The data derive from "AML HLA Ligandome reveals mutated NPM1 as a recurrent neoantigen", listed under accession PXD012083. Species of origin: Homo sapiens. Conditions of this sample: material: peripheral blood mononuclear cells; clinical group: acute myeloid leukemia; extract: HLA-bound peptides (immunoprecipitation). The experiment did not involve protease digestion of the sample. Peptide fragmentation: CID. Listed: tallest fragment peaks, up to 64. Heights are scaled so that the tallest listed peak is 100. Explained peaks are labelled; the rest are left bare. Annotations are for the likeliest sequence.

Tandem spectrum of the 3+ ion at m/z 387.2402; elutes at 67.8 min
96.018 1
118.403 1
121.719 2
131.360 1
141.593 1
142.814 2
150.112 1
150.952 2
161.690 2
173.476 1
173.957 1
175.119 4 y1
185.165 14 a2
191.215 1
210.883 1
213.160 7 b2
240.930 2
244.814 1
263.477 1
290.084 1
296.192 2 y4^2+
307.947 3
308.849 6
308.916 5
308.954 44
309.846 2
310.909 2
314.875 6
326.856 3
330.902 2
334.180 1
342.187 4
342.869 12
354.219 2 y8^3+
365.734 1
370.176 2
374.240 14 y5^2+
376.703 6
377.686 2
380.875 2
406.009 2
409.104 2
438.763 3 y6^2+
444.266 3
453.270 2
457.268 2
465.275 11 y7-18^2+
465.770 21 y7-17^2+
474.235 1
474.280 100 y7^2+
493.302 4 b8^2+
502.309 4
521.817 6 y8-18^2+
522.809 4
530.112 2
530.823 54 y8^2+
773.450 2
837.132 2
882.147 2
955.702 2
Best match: VLAERLFRR
Estimated confidence: high
Error: +0.2 ppm | Protein: Transmembrane protein C16orf54 (C16orf54, Q6UWD8) | Protein positions: 51-59 | Organism: Homo sapiens | Precursor neutral mass: 1158.699 Da